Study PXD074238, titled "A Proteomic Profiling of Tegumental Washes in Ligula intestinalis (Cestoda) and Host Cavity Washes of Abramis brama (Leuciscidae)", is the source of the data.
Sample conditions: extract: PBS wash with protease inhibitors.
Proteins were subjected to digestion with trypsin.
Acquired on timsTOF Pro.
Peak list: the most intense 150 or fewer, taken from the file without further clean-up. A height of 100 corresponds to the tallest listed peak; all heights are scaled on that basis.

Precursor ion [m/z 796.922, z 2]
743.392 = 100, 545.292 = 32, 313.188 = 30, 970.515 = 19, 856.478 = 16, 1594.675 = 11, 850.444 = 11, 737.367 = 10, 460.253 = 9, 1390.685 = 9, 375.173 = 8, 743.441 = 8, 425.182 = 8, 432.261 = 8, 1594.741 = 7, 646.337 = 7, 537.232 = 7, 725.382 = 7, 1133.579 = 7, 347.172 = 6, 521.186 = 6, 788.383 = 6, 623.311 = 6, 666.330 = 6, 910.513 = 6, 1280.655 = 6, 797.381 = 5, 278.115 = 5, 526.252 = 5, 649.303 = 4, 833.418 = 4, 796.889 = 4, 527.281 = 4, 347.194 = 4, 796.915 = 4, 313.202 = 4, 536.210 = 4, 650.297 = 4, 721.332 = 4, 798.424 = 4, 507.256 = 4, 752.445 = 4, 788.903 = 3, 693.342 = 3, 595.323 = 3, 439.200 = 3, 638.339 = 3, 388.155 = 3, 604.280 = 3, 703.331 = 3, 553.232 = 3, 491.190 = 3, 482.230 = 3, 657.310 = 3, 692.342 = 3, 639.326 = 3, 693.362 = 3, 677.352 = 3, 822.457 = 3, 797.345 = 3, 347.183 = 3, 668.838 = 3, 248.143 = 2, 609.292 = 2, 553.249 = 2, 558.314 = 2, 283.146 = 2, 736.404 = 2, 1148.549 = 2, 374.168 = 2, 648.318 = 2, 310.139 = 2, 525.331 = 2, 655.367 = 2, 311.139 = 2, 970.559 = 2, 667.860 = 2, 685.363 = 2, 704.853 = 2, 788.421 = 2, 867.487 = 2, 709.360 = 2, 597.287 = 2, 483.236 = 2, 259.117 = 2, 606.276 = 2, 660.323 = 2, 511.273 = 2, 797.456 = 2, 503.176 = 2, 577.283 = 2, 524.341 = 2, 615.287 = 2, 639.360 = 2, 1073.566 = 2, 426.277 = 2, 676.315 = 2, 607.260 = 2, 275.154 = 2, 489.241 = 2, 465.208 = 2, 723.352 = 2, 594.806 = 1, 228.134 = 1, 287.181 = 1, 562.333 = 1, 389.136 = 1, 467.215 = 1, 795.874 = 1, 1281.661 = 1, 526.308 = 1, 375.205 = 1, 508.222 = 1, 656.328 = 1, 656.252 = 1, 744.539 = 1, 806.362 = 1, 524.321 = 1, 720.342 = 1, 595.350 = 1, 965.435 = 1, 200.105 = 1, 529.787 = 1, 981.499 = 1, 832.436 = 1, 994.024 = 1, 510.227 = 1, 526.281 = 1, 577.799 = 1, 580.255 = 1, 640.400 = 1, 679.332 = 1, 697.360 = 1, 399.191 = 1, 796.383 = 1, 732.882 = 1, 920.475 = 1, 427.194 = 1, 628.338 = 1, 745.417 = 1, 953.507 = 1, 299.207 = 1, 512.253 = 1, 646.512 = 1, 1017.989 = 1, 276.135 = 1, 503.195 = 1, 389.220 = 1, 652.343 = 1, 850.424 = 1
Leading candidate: IAQFYNIPTPTEAK [99%]
Modified residues: none | Elemental formula: C74H113N17O22 | Calculated monoisotopic mass: 1591.8246 Da | Intensity explained: 55% | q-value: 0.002 | Measured neutral mass: 1591.829 Da | Order taken from the database: I1-A2, P10-T11, E12-K14
Peaks accounted for: 347.194 is y3, 545.292 is y5, 646.337 is y6, 743.392 is y7, 856.478 is y8, 970.515 is y9, 1133.579 is y10, 1280.655 is y11, 704.853 is y12++, 313.188 is b3, 460.253 is b4, 623.311 is b5, 737.367 is b6, 850.444 is b7, 527.281 is y5-H2O, 628.338 is y6-H2O, 725.382 is y7-H2O, 953.507 is y9-NH3, 1390.685 is y12-H2O, 720.342 is b6-NH3, 832.436 is b7-H2O, 833.418 is b7-NH3, 432.261 is a4, 595.323 is a5, 788.421 is p-NH3++, 796.915 is p++, 228.134 is NI internal, 276.135 is QF internal, 278.115 is YN internal, 283.146 is FY-CO internal, 311.139 is FY internal, 347.172 is AQF internal, 425.182 is FYN internal, 439.200 is QFY internal, 526.252 is PTPTE internal, 597.287 is PTPTEA internal, 1281.661 is y11 M+1